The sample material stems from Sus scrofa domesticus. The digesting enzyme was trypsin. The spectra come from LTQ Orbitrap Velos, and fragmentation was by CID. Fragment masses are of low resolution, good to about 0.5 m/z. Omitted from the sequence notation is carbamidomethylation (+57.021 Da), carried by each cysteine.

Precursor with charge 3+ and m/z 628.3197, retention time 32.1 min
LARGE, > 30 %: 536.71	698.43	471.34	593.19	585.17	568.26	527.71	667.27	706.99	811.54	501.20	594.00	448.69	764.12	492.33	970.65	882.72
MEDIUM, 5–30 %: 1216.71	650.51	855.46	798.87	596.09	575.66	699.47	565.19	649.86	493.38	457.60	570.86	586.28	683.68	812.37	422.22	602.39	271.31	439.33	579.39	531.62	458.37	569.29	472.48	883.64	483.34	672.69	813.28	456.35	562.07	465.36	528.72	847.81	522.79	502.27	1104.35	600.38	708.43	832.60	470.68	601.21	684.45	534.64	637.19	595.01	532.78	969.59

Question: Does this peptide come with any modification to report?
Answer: Modifications to report: none.

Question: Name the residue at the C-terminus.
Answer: Lysine, written K.

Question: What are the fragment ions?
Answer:
471.34,y4
698.43,y6 +LN
811.54,y7 +L
969.59,y9 +SA
565.19,y10²⁺ +C
1216.71,y11 +S
271.31,b2 +NR
568.26,b4 +CH
667.27,b5 +V
501.20,b8²⁺ +SCS
536.71,b9²⁺ +A
593.19,b10²⁺ +L
706.99,b12²⁺ +LN
492.33,b8-H2O²⁺
527.71,b9-H2O²⁺
472.48,y4 iso1
569.29,b4 iso1
699.47,y6 iso1

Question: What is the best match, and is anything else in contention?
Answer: NRCHVSCSALLNPNLK, 99%

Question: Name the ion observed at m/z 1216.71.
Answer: Peak m/z 1216.71 -> y11: the last 11 residues (SCSALLNPNLK), charge 1+.

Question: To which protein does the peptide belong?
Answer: Lysozyme like 4 (LYZL4, A0A8D1GZ77), residues 89 to 104.

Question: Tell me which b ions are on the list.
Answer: b2, b4, b5, b8, b9, b10 and b12.

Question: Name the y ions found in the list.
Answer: y4, y6, y7, y9, y10 and y11.